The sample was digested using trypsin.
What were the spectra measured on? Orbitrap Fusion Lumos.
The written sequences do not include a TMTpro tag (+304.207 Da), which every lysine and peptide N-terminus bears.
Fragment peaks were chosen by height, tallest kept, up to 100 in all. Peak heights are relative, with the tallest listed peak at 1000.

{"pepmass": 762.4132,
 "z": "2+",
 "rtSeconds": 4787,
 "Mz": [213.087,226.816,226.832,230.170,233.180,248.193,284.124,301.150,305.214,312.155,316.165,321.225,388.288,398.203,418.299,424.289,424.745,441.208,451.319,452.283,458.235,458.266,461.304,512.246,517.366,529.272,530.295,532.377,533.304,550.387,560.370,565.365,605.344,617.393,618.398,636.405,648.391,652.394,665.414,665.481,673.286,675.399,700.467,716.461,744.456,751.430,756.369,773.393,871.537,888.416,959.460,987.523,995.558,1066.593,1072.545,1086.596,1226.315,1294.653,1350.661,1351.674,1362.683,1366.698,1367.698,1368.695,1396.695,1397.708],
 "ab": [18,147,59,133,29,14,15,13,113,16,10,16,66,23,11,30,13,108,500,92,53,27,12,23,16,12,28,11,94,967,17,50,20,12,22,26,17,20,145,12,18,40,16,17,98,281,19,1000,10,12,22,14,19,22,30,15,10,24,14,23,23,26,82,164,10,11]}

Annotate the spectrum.
284.124 (int(ADP)), 305.214 (intact tag), 316.165 (int(PFA)), 424.289 (a1), 441.208 (y4-NH3), 452.283 (b1), 458.235 (y4), 512.246 (y5-NH3), 529.272 (y5), 565.365 (b2), 618.398 (b3-H2O), 636.405 (b3), 751.430 (b4), 756.369 (y7-NH3), 773.393 (y7), 888.416 (y8), 959.460 (y9), 995.558 (b6), 1066.593 (b7), 1072.545 (y10)

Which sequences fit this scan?
#1 FIADPFAPGER (confidence 0.99)

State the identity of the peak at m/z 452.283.
m/z 452.283 represents b1, namely the first residue (F), charge 1+.

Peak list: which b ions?
b1, b2, b3, b4, b6 and b7.